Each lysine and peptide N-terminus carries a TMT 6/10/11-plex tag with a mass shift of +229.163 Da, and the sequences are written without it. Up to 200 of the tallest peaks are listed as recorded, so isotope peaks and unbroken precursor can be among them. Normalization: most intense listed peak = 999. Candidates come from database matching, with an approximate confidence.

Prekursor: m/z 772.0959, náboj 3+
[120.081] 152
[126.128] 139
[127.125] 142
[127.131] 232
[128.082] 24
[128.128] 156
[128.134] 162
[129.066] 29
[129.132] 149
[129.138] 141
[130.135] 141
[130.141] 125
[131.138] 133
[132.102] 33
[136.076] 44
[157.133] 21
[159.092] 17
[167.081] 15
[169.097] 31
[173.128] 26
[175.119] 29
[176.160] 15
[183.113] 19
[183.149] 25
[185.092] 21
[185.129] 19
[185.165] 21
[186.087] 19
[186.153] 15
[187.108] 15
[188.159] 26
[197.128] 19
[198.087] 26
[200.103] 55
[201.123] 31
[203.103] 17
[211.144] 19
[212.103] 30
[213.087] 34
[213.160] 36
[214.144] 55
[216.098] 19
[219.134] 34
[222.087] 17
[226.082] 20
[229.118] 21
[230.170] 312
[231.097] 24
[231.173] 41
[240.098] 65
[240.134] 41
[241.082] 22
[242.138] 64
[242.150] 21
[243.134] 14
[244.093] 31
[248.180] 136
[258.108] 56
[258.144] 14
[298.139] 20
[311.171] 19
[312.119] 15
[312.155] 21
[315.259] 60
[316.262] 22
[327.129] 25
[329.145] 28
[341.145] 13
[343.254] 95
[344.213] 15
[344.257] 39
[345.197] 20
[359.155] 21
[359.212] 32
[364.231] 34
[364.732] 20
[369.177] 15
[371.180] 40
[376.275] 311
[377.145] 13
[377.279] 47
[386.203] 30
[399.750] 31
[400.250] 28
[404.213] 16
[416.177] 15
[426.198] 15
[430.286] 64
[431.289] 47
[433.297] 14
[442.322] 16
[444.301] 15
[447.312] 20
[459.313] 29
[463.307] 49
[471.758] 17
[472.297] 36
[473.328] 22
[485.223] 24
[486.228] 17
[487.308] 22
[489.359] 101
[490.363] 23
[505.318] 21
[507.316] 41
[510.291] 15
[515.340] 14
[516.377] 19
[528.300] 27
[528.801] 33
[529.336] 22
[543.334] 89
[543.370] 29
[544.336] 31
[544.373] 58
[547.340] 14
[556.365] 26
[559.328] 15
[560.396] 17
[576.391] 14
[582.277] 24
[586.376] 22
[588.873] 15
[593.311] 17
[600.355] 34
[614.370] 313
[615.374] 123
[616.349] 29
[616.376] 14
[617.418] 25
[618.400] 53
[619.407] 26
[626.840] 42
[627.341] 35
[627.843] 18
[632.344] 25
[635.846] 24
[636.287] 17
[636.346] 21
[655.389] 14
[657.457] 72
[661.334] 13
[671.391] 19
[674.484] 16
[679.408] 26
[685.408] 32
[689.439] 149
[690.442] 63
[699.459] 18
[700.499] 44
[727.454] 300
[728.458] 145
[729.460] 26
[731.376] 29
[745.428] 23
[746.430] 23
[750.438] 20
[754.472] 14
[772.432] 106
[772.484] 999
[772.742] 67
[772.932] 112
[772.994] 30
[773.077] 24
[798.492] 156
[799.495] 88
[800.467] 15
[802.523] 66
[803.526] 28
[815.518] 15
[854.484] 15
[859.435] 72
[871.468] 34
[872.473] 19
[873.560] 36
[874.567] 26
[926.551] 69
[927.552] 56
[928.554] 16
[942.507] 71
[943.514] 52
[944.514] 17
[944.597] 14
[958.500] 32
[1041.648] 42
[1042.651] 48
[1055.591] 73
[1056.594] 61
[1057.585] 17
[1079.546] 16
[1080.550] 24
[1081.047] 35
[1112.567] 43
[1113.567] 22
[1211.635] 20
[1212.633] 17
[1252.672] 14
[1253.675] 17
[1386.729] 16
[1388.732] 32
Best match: ELAAIAQEQSVVLVTEQGSL
Conf.: 0.99
Modified residues: only the fixed ones
Theoretical neutral mass: 2313.2630 Da
Matched intensity: 38%
Stretches of unproven order: Q9-E16, Q17-G18
Peaks accounted for: reporter ion at 126.128 | reporter ion at 127.125 | reporter ion at 127.131 | reporter ion at 128.128 | reporter ion at 128.134 | reporter ion at 129.132 | reporter ion at 129.138 | reporter ion at 130.135 | reporter ion at 130.141 | reporter ion at 131.138 | y(1) at 132.102 | y(2)-H2O at 201.123 | y(2) at 219.134 | cleaved tag at 230.170 | cleaved tag iso1 at 231.173 | y(3)-H2O at 258.144 | int. AQE at 329.145 | int. TEQ-H2O at 341.145 | int. TEQ at 359.155 | b(1) at 359.212 | y(4)-H2O at 386.203 | y(4) at 404.213 | int. TEQG at 416.177 | a(2) at 444.301 | b(2) at 472.297 | a(3) at 515.340 | b(3) at 543.334 | b(3) iso1 at 544.336 | a(4) at 586.376 | b(4) at 614.370 | b(4) iso1 at 615.374 | b(4) iso2 at 616.376 | a(5) at 699.459 | b(5) at 727.454 | b(5) iso1 at 728.458 | b(5) iso2 at 729.460 | b(6) at 798.492 | b(6) iso1 at 799.495 | b(7) at 926.551 | b(7) iso1 at 927.552 | b(7) iso2 at 928.554 | b(8) at 1055.591 | b(8) iso1 at 1056.594 | b(10)-H2O at 1252.672 | b(10)-H2O iso1 at 1253.675 | y(13) at 1388.732

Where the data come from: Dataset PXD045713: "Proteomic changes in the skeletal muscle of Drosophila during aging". Organism(s): Drosophila melanogaster. Experimental condition: run type: fraction series; strain: w1118; material: thorax (skeletal muscle), male; mixed conditions: age 1 week and 8 weeks; fraction: 14. Digestion of the proteins employed trypsin. Instrument and fragmentation method: Orbitrap Fusion, HCD.